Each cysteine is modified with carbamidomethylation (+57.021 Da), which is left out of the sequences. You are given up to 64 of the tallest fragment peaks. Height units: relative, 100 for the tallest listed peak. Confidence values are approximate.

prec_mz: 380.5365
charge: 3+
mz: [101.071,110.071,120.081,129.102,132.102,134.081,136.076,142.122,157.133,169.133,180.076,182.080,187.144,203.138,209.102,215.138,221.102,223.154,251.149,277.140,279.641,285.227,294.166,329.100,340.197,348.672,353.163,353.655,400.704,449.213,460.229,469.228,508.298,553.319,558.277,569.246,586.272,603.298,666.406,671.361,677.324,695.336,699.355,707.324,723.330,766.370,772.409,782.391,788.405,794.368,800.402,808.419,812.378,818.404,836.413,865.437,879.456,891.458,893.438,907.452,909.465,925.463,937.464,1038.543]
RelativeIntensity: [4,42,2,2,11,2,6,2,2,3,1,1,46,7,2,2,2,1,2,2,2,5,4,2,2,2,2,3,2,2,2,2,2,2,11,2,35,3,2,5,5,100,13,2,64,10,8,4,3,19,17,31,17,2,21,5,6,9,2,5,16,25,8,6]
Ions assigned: 110.071 Imm-H; 132.102 y1; 136.076 Imm-Y; 187.144 a2; 203.138 y2; 215.138 b2; 340.197 y3; 400.704 b6++; 449.213 int(RYE); 460.229 b7-H2O++; 469.228 b7++; 508.298 b4; 586.272 int(HRYE); 671.361 b5; 772.409 a6; 782.391 b6-H2O; 788.405 y6; 800.402 b6; 907.452 y7-H2O; 909.465 a7; 925.463 y7; 937.464 b7; 1038.543 y8
Proposed sequence: TLHRYEHAL
Conf.: 0.99
Formula: C51H78N16O14 | Calculated mass: 1138.5883 Da | Intensity explained: 41% | Backbone bonds with an ion: 8 of 8 | Protein match: Dynactin subunit 1 (DCTN1, Q14203) | Position in protein: 666-674 | Residues whose order the peaks leave open: none

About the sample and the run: Experimental condition: organism: Homo sapiens infected with Mycobacterium bovis BCG; strain: THP-1; material: macrophage-like cells (PMA-differentiated); treatment: infection with BCG-GFP; extract: HLA class I-bound peptides (W6/32 immunoprecipitation); fraction: pooled even HPLC fractions. The peptides were measured without protease digestion. Instrument of acquisition: Orbitrap Fusion Lumos.